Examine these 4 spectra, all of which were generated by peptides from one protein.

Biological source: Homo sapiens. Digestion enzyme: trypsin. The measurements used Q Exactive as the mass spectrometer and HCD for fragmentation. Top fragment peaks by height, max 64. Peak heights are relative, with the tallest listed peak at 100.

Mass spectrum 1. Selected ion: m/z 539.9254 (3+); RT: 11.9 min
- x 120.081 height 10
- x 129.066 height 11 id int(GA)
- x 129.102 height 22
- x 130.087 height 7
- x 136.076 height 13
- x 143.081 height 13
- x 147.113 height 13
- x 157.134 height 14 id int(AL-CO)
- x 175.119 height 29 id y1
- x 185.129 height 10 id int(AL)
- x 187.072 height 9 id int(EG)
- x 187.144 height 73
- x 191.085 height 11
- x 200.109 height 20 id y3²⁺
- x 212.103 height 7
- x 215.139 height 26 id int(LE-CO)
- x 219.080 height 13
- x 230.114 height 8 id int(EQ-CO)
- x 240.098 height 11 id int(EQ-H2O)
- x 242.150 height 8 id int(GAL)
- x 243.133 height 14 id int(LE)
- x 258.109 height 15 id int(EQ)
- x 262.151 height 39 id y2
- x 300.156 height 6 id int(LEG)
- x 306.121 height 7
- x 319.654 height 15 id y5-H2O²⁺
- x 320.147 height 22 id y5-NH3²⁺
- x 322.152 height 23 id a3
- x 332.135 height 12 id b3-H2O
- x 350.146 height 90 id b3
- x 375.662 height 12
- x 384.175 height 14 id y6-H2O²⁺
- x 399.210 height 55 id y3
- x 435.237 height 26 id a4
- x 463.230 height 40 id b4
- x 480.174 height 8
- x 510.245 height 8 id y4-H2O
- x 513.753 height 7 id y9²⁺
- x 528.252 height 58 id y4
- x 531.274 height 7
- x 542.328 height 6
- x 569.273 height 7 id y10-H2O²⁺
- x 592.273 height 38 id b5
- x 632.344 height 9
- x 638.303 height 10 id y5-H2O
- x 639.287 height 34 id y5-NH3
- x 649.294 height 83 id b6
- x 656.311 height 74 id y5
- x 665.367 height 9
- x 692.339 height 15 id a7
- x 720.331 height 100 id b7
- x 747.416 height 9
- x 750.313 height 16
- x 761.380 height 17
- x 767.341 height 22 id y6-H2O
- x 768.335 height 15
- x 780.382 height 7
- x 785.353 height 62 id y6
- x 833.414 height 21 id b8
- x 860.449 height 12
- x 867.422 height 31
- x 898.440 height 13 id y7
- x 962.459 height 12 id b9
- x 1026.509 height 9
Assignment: (pyro)-QTHLEGALEQEHSR
Confidence in the match: 0.99

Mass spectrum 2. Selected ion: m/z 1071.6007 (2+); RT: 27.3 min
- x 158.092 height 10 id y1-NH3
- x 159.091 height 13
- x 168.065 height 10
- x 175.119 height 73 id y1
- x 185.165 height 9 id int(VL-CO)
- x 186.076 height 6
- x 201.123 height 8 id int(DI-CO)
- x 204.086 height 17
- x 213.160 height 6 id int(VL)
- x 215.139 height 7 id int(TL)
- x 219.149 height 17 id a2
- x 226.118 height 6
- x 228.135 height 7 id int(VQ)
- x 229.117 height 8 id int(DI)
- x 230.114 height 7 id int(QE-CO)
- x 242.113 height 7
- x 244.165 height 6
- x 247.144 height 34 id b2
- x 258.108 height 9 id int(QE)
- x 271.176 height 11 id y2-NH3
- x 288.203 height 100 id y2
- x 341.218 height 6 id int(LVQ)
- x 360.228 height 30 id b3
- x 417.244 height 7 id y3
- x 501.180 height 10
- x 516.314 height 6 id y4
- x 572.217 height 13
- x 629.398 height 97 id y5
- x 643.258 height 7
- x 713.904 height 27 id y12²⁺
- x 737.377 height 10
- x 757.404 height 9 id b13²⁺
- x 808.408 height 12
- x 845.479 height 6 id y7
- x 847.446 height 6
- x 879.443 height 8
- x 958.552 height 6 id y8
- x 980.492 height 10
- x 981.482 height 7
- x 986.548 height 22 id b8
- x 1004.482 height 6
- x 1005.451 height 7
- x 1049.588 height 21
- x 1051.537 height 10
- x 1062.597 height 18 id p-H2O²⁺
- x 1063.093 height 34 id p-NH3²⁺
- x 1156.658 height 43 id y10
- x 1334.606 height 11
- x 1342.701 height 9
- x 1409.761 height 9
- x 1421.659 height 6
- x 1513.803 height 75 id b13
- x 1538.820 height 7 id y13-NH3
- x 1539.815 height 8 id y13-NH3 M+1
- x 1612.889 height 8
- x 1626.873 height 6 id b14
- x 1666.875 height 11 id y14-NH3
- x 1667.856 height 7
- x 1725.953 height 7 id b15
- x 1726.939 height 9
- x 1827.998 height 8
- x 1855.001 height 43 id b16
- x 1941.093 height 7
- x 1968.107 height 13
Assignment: FVLVQENRPTLTDIVELR
Confidence in the match: 0.99

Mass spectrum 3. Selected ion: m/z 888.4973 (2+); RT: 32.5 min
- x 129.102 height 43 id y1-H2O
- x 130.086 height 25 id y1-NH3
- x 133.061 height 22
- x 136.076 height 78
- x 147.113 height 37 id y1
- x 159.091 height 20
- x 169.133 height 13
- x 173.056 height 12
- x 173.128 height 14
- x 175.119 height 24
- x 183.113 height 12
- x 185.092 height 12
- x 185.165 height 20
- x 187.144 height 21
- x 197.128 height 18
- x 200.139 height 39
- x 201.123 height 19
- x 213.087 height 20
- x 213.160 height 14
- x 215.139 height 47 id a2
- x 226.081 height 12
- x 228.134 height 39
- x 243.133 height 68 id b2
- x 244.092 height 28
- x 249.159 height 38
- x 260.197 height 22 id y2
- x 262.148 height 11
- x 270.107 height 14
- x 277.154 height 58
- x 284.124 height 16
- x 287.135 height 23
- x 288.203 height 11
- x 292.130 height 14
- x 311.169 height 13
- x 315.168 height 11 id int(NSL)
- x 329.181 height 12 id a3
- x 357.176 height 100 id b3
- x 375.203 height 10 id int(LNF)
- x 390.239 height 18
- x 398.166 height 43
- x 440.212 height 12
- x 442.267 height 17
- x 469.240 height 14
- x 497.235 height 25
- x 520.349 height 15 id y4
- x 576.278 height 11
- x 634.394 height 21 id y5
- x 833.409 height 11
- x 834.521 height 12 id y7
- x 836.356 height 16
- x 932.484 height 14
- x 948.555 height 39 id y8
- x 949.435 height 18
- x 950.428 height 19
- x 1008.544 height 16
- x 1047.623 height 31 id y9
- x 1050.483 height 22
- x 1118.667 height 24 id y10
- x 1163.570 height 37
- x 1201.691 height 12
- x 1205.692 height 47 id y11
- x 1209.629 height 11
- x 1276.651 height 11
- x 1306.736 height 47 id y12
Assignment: IENLTSAVNSLNFIIK
Confidence in the match: 0.99

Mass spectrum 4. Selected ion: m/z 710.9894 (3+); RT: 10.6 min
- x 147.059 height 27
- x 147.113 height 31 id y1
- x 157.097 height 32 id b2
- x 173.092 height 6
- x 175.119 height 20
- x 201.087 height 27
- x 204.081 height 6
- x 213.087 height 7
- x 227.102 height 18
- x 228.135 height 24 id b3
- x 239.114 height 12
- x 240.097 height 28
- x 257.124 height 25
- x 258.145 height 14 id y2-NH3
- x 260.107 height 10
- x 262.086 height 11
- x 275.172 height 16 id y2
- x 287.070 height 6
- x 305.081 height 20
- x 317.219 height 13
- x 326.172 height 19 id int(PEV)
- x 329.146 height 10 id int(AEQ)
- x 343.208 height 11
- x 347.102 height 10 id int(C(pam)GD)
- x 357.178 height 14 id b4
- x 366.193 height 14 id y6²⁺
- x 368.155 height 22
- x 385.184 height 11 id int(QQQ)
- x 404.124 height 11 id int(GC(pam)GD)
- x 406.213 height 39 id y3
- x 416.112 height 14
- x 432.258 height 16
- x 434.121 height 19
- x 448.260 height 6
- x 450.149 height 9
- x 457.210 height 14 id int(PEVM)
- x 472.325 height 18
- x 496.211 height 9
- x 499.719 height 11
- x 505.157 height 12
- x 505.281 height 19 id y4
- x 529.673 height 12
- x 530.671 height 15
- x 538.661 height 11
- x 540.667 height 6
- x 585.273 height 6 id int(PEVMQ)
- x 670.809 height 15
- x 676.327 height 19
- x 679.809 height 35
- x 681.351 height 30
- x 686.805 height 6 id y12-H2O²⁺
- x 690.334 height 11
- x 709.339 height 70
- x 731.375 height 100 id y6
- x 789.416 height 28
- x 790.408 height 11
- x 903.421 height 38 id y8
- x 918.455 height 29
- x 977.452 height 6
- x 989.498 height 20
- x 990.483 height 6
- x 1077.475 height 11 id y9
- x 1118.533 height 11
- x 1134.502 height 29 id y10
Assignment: GVAEQQQQQGC(pam)GDPEVMQK
Confidence in the match: 0.99

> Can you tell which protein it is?
Multimerin-1 (MMRN1, Q13201).

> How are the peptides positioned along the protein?
GVAEQQQQQGCGDPEVMQK (305-323), FVLVQENRPTLTDIVELR (443-460), QTHLEGALEQEHSR (485-498), IENLTSAVNSLNFIIK (678-693).

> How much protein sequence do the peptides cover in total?
The peptides include 67 of the 1228 residues of the protein (5%).